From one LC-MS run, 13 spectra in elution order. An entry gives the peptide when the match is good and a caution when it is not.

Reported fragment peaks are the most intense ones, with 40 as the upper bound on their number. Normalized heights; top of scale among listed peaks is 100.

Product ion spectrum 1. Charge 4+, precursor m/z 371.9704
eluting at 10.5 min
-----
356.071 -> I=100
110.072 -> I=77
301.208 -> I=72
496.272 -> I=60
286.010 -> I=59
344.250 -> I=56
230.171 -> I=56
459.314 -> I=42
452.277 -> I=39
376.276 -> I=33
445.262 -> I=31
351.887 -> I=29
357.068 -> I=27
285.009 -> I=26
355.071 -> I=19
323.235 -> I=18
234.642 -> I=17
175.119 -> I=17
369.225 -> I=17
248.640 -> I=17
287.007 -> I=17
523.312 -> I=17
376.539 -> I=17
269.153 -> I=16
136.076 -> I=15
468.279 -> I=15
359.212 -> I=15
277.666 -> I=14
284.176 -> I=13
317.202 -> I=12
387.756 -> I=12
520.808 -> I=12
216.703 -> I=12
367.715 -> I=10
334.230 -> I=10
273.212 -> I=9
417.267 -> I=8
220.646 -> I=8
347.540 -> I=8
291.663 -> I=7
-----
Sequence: [+229.1629]-SQHEELRK[+229.1629]
Match probability: 0.99
Formula: C58[13C]8H111N17[15N]2O19
Monoisotopic mass: 1483.8513 Da
Bonds covered: 6 of 7
Taxon: Rattus norvegicus
Peak labels:
376.276: y1
323.235: y3++
387.756: y4++
452.277: y5++
520.808: y6++
347.540: y6+++
317.202: b1
445.262: b2
291.663: b3++
417.267: a2
367.715: p-NH3++++
110.072: immonium H
230.171: intact tag

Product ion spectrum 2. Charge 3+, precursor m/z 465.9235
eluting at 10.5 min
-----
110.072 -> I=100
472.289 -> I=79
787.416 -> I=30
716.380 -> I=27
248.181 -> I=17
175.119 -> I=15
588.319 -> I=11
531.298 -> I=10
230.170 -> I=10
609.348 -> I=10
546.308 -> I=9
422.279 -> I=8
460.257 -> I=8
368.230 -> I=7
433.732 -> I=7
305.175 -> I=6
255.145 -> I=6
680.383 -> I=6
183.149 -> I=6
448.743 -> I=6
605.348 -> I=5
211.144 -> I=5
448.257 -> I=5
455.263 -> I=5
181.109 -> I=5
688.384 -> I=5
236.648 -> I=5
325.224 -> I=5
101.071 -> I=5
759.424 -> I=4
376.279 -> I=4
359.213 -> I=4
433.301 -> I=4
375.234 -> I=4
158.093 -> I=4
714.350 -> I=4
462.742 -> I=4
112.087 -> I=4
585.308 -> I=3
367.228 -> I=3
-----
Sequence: [+229.1629]-ETAGQAHPLSR
Match probability: 0.99
Formula: C56[13C]4H99N18[15N]O19
Monoisotopic mass: 1394.7469 Da
Bonds covered: 9 of 10
Taxon: Rattus norvegicus
Peak labels:
175.119: y1
375.234: y3
472.289: y4
236.648: y4++
609.348: y5
305.175: y5++
680.383: y6
359.213: b1
460.257: b2
531.298: b3
588.319: b4
716.380: b5
787.416: b6
462.742: b7++
158.093: y1-NH3
455.263: y4-NH3
688.384: a5
759.424: a6
183.149: internal PL-CO
211.144: internal PL
101.071: immonium Q
110.072: immonium H
112.087: immonium R-NH3
230.170: intact tag

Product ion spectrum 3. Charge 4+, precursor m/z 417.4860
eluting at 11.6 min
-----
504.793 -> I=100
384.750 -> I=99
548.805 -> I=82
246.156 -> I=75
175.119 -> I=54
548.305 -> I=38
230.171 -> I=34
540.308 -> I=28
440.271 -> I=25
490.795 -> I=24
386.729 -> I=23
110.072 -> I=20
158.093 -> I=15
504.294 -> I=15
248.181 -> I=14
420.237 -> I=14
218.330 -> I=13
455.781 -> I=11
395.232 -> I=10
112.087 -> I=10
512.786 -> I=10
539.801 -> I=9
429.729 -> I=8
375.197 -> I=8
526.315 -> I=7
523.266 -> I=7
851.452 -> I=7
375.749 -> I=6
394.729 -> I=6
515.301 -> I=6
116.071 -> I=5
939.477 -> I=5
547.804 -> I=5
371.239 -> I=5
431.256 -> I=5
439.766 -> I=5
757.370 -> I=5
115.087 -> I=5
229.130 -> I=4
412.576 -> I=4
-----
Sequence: [+229.1629]-ADHK[+229.1629]PHFNSR
Match probability: 0.70
Peak labels:
175.119: y1
523.266: y4
757.370: y6
455.781: b4++
431.256: b7+++
158.093: y1-NH3
110.072: immonium H
112.087: immonium R-NH3
230.171: intact tag

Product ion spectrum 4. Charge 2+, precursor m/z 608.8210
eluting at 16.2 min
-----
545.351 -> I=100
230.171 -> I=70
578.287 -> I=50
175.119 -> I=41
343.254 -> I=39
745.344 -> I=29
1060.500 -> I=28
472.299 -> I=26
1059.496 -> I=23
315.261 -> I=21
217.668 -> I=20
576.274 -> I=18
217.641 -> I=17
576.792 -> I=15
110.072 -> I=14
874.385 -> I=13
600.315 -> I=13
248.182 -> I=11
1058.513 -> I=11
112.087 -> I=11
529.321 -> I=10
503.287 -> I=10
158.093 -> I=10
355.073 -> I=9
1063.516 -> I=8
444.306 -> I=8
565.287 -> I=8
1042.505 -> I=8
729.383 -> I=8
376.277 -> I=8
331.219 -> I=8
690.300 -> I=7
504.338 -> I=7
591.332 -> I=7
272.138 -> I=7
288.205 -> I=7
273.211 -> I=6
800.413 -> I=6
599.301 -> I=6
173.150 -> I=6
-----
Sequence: [+229.1629]-IEPC[+57.0215]AQNR
Match probability: 0.98
Formula: C47[13C]4H86N15[15N]O16S
Monoisotopic mass: 1215.6233 Da
Bonds covered: 5 of 7
Taxon: Rattus norvegicus
Peak labels:
175.119: y1
745.344: y6
874.385: y7
343.254: b1
472.299: b2
729.383: b4
800.413: b5
1042.505: b7
158.093: y1-NH3
272.138: y2-NH3
315.261: a1
444.306: a2
600.315: p-NH3++
112.087: immonium R-NH3
230.171: intact tag

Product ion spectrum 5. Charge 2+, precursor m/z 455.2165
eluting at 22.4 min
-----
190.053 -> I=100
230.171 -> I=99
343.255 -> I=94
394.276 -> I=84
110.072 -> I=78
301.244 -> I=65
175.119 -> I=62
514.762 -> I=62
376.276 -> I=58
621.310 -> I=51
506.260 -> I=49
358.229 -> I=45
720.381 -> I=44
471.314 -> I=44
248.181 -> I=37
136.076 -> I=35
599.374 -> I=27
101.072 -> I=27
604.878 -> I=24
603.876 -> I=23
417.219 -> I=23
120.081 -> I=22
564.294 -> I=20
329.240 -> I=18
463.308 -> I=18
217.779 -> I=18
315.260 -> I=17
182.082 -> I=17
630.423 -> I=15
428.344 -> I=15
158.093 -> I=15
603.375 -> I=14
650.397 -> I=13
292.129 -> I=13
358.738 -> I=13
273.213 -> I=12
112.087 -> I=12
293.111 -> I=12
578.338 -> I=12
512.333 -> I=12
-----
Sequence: [+42.0106]-M[+15.9949]VGFGANR
Match probability: 0.99
Formula: C38H60N12O12S
Monoisotopic mass: 908.4174 Da
Bonds covered: 5 of 7
Taxon: Rattus norvegicus
Peak labels:
175.119: y1
417.219: y4
564.294: y5
621.310: y6
720.381: y7
190.053: b1
158.093: y1-NH3
112.087: immonium R-NH3
120.081: immonium F

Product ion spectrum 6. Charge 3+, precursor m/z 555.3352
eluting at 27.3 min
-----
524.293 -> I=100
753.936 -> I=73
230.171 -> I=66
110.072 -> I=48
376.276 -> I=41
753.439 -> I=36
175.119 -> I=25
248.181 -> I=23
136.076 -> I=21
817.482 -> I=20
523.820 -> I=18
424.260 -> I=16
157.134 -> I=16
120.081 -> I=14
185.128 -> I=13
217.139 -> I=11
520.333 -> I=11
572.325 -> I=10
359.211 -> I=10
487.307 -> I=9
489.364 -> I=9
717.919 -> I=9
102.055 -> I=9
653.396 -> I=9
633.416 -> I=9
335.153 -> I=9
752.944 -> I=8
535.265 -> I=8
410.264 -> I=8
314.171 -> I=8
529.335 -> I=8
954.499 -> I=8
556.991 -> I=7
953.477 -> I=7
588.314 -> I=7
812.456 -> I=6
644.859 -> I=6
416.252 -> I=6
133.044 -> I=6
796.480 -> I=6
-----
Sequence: [+229.1629]-EMK[+229.1629]PAC[+57.0215]IK[+229.1629]
Match probability: 0.98
Formula: C65[13C]12H133N14[15N]3O18S2
Monoisotopic mass: 1662.9770 Da
Bonds covered: 4 of 7
Taxon: Rattus norvegicus
Peak labels:
376.276: y1
489.364: y2
817.482: y5
653.396: y7++
359.211: b1
424.260: b3++
588.314: b6++
644.859: b7++
102.055: immonium E
133.044: immonium C(cam)
230.171: intact tag

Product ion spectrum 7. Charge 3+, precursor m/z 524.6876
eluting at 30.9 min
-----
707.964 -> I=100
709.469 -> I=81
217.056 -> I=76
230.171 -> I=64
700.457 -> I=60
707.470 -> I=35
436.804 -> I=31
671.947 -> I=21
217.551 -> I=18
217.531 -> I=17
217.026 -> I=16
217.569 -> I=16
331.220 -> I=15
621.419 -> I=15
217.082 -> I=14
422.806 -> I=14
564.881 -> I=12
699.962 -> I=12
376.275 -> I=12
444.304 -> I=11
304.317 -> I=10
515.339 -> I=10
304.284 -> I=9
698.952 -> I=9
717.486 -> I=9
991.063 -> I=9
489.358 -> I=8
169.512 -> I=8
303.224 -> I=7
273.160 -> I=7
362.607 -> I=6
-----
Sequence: [+229.1629]-TLAK[+229.1629]PNLK[+229.1629]
Match probability: 0.99
Formula: C64[13C]12H133N14[15N]3O17
Monoisotopic mass: 1571.0379 Da
Bonds covered: 6 of 7
Taxon: Rattus norvegicus
Peak labels:
376.275: y1
489.358: y2
700.457: y4
564.881: y6++
621.419: y7++
331.220: b1
444.304: b2
515.339: b3
436.804: b4++
303.224: a1
230.171: intact tag

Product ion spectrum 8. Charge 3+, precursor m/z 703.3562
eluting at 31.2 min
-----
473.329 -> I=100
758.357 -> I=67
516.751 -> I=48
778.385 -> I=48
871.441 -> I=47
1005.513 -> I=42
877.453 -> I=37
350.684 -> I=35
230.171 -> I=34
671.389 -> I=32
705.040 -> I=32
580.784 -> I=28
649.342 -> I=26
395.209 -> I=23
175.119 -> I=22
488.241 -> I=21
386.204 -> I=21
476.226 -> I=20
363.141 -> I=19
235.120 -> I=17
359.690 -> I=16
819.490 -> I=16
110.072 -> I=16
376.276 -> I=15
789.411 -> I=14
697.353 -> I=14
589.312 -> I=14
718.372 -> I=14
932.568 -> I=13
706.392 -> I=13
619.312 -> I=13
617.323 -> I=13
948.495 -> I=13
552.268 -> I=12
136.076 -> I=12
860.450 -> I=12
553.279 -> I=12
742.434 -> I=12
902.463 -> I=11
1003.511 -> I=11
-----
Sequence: [+229.1629]-HSYTAADGAGAVENFAAAR
Match probability: 0.90
Formula: C88[13C]4H139N26[15N]O30
Monoisotopic mass: 2107.0286 Da
Bonds covered: 12 of 18
Taxon: Rattus norvegicus
Peak labels:
175.119: y1
649.342: y6
778.385: y7
877.453: y8
948.495: y9
1005.513: y10
617.323: b3
718.372: b4
359.690: b4++
789.411: b5
395.209: b5++
860.450: b6
488.241: b7++
516.751: b8++
552.268: b9++
580.784: b10++
350.684: b4-H2O++
386.204: b5-H2O++
697.353: p-H2O+++
110.072: immonium H
136.076: immonium Y
230.171: intact tag

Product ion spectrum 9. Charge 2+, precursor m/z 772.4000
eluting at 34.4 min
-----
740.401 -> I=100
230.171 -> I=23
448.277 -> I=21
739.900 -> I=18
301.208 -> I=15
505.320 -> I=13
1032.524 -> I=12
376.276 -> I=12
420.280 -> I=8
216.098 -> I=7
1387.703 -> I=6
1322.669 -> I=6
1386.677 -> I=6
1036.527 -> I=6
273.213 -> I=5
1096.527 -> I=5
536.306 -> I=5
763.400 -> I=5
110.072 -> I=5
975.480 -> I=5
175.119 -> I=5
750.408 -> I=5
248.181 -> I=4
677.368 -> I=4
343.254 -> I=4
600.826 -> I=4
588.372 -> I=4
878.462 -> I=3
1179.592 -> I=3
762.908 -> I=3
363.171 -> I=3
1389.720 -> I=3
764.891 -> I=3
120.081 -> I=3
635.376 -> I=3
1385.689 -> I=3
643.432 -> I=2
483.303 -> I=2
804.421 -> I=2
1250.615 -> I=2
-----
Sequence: [+229.1629]-AFPMTM[+15.9949]DEK[+229.1629]
Match probability: 0.60
Other contenders: [+229.1629]-AFPM[+15.9949]TMDEK[+229.1629], probability 0.35
These differ only in where the modification sits.
Taxon: Rattus norvegicus
Peak labels (first sequence):
376.276: y1
505.320: y2
1096.527: y7
301.208: b1
448.277: b2
1032.524: y7-CH4SO
1179.592: y8-CH4SO
975.480: b7-CH4SO
273.213: a1
420.280: a2
740.401: p-CH4SO++
763.400: p-H2O++
120.081: immonium F
230.171: intact tag

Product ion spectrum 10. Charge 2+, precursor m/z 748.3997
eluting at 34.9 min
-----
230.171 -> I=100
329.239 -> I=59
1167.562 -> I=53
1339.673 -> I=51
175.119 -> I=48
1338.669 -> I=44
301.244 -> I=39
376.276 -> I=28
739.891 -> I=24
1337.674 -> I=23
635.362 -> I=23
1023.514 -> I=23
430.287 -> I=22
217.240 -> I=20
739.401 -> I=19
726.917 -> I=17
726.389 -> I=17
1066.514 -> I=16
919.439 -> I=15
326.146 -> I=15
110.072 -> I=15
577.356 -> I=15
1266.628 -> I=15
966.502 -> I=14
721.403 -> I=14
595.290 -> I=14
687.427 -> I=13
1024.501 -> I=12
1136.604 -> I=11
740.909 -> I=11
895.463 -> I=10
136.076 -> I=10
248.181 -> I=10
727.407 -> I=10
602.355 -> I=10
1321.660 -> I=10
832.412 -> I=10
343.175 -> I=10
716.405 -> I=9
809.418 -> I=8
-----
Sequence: [+229.1629]-VTFSC[+57.0215]AAGLGQR
Match probability: 0.99
Formula: C61[13C]4H107N18[15N]O19S
Monoisotopic mass: 1494.7816 Da
Bonds covered: 9 of 11
Peak labels:
175.119: y1
832.412: y8
919.439: y9
1066.514: y10
1167.562: y11
329.239: b1
430.287: b2
577.356: b3
895.463: b6
966.502: b7
1023.514: b8
1136.604: b9
343.175: y3-NH3
301.244: a1
739.401: p-H2O++
739.891: p-NH3++
230.171: intact tag

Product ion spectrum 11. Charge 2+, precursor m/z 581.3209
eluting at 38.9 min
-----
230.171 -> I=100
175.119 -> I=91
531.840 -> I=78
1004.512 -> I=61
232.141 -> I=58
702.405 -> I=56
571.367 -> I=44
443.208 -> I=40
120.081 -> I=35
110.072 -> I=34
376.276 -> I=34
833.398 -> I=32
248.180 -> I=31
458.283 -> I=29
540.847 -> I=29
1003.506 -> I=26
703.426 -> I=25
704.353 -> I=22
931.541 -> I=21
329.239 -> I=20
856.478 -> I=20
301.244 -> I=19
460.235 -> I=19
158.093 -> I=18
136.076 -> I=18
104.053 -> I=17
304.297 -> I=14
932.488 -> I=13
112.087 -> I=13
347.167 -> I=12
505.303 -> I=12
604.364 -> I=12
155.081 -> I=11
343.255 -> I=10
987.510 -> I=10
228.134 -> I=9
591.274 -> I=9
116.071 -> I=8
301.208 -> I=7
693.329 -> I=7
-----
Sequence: [+229.1629]-VELMPGMR
Match probability: 0.99
Formula: C47[13C]4H89N12[15N]O13S2
Monoisotopic mass: 1160.6249 Da
Bonds covered: 6 of 7
Taxon: Rattus norvegicus
Peak labels:
175.119: y1
460.235: y4
591.274: y5
704.353: y6
833.398: y7
329.239: b1
458.283: b2
571.367: b3
702.405: b4
856.478: b6
987.510: b7
158.093: y1-NH3
443.208: y4-NH3
301.244: a1
104.053: immonium M
112.087: immonium R-NH3
230.171: intact tag

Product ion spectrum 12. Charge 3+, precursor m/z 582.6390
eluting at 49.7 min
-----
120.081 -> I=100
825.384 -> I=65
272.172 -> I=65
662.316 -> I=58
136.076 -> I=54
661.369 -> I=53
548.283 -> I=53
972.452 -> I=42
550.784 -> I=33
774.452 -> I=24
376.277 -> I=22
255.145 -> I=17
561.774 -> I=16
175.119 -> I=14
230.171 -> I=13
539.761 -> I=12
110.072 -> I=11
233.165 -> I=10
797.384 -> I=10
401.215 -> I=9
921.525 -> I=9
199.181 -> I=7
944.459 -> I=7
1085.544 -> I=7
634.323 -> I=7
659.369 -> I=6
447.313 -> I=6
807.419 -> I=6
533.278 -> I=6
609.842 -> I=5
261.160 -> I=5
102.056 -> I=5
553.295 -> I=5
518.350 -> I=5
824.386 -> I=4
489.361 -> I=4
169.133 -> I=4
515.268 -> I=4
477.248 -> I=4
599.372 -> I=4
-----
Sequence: [+229.1629]-DSTEYFIIFEPR
Match probability: 0.99
Formula: C79[13C]4H121N16[15N]O24
Monoisotopic mass: 1744.8875 Da
Bonds covered: 9 of 11
Peak labels:
175.119: y1
272.172: y2
401.215: y3
548.283: y4
661.369: y5
774.452: y6
921.525: y7
533.278: b3
662.316: b4
825.384: b5
972.452: b6
1085.544: b7
255.145: y2-NH3
515.268: b3-H2O
634.323: a4
797.384: a5
944.459: a6
233.165: internal FI-CO
261.160: internal FI
102.056: immonium E
120.081: immonium F
136.076: immonium Y
230.171: intact tag

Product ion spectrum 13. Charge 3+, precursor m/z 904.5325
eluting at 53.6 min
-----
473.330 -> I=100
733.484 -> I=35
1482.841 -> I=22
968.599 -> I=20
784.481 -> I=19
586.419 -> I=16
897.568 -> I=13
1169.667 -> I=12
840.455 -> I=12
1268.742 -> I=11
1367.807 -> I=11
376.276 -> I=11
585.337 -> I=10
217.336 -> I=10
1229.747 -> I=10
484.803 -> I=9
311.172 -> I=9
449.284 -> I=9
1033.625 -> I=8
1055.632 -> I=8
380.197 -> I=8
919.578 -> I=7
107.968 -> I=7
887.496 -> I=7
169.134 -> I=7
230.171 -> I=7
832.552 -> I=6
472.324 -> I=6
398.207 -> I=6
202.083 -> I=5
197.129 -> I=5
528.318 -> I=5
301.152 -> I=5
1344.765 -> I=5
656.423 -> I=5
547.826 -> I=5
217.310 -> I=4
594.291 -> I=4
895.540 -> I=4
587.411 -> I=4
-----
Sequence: [+229.1629]-LLEAQLASGGVVDPVNSVFLPK[+229.1629]
Match probability: 0.99
Formula: C119[13C]8H209N27[15N]2O35
Monoisotopic mass: 2710.5675 Da
Bonds covered: 16 of 21
Taxon: Rattus norvegicus
Peak labels:
376.276: y1
473.330: y2
586.419: y3
733.484: y4
832.552: y5
919.578: y6
1033.625: y7
1229.747: y9
1344.765: y10
656.423: b4
784.481: b5
897.568: b6
968.599: b7
1055.632: b8
1169.667: b10
1268.742: b11
1367.807: b12
1482.841: b13
169.134: internal PV-CO
197.129: internal PV
202.083: internal NS
301.152: internal VNS
311.172: internal PVN
398.207: internal PVNS
230.171: intact tag

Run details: Taxonomy: Rattus norvegicus. Experimental condition: material: adenohypophysis; multiplexed conditions: negative control and GnRH (gonadorelin) treated. Digest: trypsin. How were the spectra acquired? On Q Exactive HF, using HCD.